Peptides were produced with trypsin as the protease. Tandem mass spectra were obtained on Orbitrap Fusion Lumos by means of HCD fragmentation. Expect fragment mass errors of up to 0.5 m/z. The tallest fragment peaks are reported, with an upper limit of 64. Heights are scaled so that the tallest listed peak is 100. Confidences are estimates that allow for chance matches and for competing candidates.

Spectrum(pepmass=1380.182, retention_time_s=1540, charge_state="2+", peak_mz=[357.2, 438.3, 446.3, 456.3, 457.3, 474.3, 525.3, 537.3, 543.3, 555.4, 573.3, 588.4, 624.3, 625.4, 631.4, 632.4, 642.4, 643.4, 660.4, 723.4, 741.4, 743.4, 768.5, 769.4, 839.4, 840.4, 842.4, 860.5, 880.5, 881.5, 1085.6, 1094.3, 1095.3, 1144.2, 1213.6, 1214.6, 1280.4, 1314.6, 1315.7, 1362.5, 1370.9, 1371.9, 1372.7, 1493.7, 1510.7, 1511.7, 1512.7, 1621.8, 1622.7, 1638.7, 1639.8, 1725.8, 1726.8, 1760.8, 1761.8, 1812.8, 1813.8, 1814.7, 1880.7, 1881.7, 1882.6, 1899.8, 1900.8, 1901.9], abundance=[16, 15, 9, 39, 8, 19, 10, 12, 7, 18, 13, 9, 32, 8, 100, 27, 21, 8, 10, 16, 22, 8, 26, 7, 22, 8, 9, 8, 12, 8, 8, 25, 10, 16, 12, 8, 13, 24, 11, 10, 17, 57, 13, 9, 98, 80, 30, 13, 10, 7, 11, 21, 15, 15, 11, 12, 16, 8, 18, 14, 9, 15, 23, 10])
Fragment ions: {"631.4": "y6", "768.5": "y7", "839.4": "y8", "1213.6": "y11", "1314.6": "y12", "1510.7": "y14", "1638.7": "y15", "1725.8": "y16", "1812.8": "y17", "1899.8": "y18", "1094.3": "y21^2+", "1280.4": "y25^2+", "474.3": "b5", "573.3": "b6", "660.4": "b7", "860.5": "b9", "1493.7": "y14-NH3", "1621.8": "y15-NH3", "357.2": "b4-H2O", "456.3": "b5-H2O", "555.4": "b6-H2O", "642.4": "b7-H2O", "741.4": "b8-H2O", "842.4": "b9-H2O", "446.3": "a5", "643.4": "b7-H2O M+1", "769.4": "y7 M+1", "840.4": "y8 M+1", "1214.6": "y11 M+1", "1315.7": "y12 M+1", "1511.7": "y14 M+1", "1622.7": "y15-NH3 M+1", "1726.8": "y16 M+1", "1813.8": "y17 M+1"}
Peptide candidates:
#1 SLSSVVSVTSSSQPVTC(cm)NVAHPATNTK | almost certain
Modified residues: carboxymethylation on C17
Formula: C114H191N33O44S
Explained intensity: 62%
Neutral mass: 2758.349 Da
Termini: one end was not made by the enzyme
Order taken from the database: S1-L2, S3-V5, V8-T9, P14-V15, C17-V19, P22-K27